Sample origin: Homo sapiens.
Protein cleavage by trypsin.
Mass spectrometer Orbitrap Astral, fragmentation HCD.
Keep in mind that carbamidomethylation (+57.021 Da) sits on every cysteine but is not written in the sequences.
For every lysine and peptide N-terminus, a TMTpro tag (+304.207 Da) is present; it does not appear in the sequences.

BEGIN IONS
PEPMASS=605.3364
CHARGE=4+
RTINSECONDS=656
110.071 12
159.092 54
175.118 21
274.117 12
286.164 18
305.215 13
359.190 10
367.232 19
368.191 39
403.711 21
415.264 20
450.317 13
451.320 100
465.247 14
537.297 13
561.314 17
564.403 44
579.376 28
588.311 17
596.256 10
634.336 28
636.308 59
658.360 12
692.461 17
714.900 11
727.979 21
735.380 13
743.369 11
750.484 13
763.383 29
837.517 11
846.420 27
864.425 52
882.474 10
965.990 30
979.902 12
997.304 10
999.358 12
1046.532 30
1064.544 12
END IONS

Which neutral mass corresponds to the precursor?
From (m/z − 1.00728) × 4 we get 2417.316 Da.

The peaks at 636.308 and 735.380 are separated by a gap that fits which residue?
The spacing of 99.072 matches valine (V), whose residue mass is 99.068.

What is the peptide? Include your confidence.
CGNVAAILELDEHLQK
Match probability: 99%
Next best: none found

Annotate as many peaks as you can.
110.071 [imm. H]; 305.215 [cleaved tag]; 415.264 [y4^2]; 451.320 [y1]; 465.247 [b1]; 537.297 [y6^2]; 579.376 [y2]; 636.308 [b3]; 658.360 [y8^2]; 692.461 [y3]; 714.900 [y9^2]; 735.380 [b4]

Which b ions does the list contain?
b1, b3 and b4.

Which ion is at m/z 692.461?
The signal at m/z 692.461 corresponds to y3, namely the last 3 residues (LQK), charge 1+.

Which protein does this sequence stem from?
Serine/threonine-protein phosphatase 4 catalytic subunit (PPP4C, P60510), residues 266 to 281.